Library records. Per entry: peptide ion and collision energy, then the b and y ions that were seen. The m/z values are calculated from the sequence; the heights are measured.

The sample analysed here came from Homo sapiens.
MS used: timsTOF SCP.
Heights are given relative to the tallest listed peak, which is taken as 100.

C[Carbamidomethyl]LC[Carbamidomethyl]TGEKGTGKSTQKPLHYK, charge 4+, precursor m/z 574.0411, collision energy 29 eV
147.113	59	y1
274.122	56	b2
310.176	80	y2
329.190	45	y5^2+
434.153	33	b3
447.235	67	y3
551.306	72	y9^2+
560.319	37	y4
640.292	53	b12^2+
657.372	71	y5
722.899	100	y13^2+
785.467	41	y6
818.893	50	b15^2+
1014.573	33	y8
1101.605	58	y9

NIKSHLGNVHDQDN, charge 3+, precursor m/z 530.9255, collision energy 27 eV
228.134	81	b2
375.716	86	b7^2+
376.146	70	y3
432.738	100	b8^2+
443.261	51	b4
491.173	44	y4
550.802	84	b10^2+
580.320	93	b5
608.315	80	b11^2+
618.274	43	y11^2+
628.232	51	y5
682.321	91	y12^2+
693.404	69	b6
738.863	93	y13^2+
864.469	52	b8
898.365	44	y8

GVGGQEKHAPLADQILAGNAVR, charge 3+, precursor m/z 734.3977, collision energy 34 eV
271.140	56	b4
274.187	15	y2
345.224	26	y3
397.201	28	b8^2+
399.199	38	b5
432.720	38	b9^2+
459.267	22	y4
471.280	35	y9^2+
481.246	49	b10^2+
516.289	32	y5
528.241	36	b6
528.793	25	y10^2+
537.788	30	b11^2+
564.312	45	y11^2+
573.307	15	b12^2+
587.326	83	y6
630.820	92	b13^2+
656.336	36	b7
669.380	28	y13^2+
694.849	76	b14^2+
700.410	100	y7
704.899	10	y14^2+
751.392	54	b15^2+
793.395	10	b8
807.934	30	b16^2+
813.494	11	y8
837.476	30	y16^2+
843.452	25	b17^2+
864.432	10	b9
941.553	33	y9
1056.580	19	y10
1074.569	5	b11
1127.617	5	y11

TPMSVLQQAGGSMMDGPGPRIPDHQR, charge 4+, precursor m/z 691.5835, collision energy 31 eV
330.148	17	b3
417.180	74	b4
440.236	73	y3
461.254	21	y7^2+
509.781	17	y8^2+
516.249	60	b5
586.818	40	y10^2+
615.329	100	y11^2+
629.333	74	b6
652.316	22	y5
672.842	72	y12^2+
738.362	100	y13^2+
757.391	13	b7
765.400	13	y6
803.883	27	y14^2+
847.398	31	y15^2+
875.909	29	y16^2+
885.450	27	b8
904.420	31	y17^2+
939.939	23	y18^2+
1003.968	7	y19^2+
1070.530	3	b11

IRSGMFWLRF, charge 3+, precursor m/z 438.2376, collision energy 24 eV
270.192	30	b2
357.224	31	b3
414.246	24	b4
435.271	100	y3
545.286	42	b5
621.351	40	y4
692.355	40	b6
768.419	10	y5
878.434	6	b7

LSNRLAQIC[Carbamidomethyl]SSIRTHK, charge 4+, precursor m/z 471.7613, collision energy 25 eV
284.172	85	y2
471.267	37	b4
494.753	100	y8^2+
541.320	79	y4
551.295	77	y9^2+
615.325	82	y10^2+
650.843	90	y11^2+
654.405	42	y5
655.389	51	b6
783.447	55	b7
828.469	79	y7
896.531	30	b8
988.499	70	y8

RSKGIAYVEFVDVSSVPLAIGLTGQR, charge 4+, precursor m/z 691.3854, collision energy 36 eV
360.199	15	y3
408.240	19	y8^2+
429.257	9	b4
438.259	26	b8^2+
461.247	23	y4
502.780	63	b9^2+
513.309	25	y10^2+
542.341	46	b5
574.331	19	y5
576.314	36	b10^2+
613.378	21	b6
625.848	8	b11^2+
631.352	100	y6
683.362	30	b12^2+
699.409	3	y14^2+
744.436	13	y7
776.412	3	b14^2+
776.441	3	b7
815.473	23	y8
819.928	26	b15^2+
875.510	10	b8
928.557	11	y9
1025.610	10	y10
1124.679	3	y11
1151.621	12	b10

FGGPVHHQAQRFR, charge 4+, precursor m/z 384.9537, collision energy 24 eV
403.225	23	y6^2+
471.754	100	y7^2+
540.284	33	y8^2+
589.818	47	y9^2+
638.344	20	y10^2+
677.384	11	y5
805.443	37	y6

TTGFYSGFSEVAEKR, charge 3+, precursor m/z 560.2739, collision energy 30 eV
260.124	88	b3
303.214	61	y2
409.722	100	y7^2+
432.257	32	y3
483.256	58	y8^2+
503.294	71	y4
511.767	42	y9^2+
555.283	42	y10^2+
570.256	35	b5
602.362	62	y5
636.815	16	y11^2+
657.288	46	b6
710.349	81	y12^2+
714.309	53	b7
731.405	19	y6
738.859	39	y13^2+
789.383	53	y14^2+
818.437	54	y7
965.505	8	y8
1022.527	43	y9
1109.559	56	y10

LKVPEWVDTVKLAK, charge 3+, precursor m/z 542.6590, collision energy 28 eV
218.150	11	y2
242.186	27	b2
330.226	7	y6^2+
331.234	23	y3
341.255	58	b3
377.218	9	b6^2+
387.740	10	y7^2+
426.753	6	b7^2+
437.274	13	y8^2+
438.307	3	b4
459.329	16	y4
484.266	9	b8^2+
530.313	20	y9^2+
534.790	10	b9^2+
558.397	12	y5
567.350	10	b5
584.324	9	b10^2+
594.835	5	y10^2+
643.361	100	y11^2+
648.372	4	b11^2+
659.445	18	y6
692.895	46	y12^2+
740.432	7	b13^2+
753.429	23	b6
756.943	9	y13^2+
774.472	33	y7
852.498	5	b7
873.540	19	y8
967.525	5	b8
1059.620	8	y9
1068.572	5	b9
1167.641	1	b10
1188.662	3	y10

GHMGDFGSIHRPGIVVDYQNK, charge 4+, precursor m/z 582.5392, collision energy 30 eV
261.156	90	y2
326.128	61	b3
334.156	100	y5^2+
383.690	55	y6^2+
395.153	92	b8^2+
498.177	78	b5
552.278	83	y4
598.275	97	b11^2+
667.305	75	y5
675.312	57	b13^2+
702.266	57	b7
713.383	74	y12^2+
731.854	84	b14^2+
766.373	60	y6
769.926	57	y13^2+
781.388	60	b15^2+
789.298	74	b8
888.436	68	b17^2+

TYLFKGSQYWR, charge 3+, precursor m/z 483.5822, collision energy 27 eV
265.118	73	b2
361.198	51	y2
378.202	50	b3
462.738	100	y7^2+
463.243	95	b8^2+
524.262	50	y3
525.271	64	b4
536.272	86	y8^2+
592.814	94	y9^2+
652.320	59	y4
674.346	55	y10^2+
739.352	46	y5
796.374	96	y6
924.469	54	y7
925.478	55	b8
1071.537	21	y8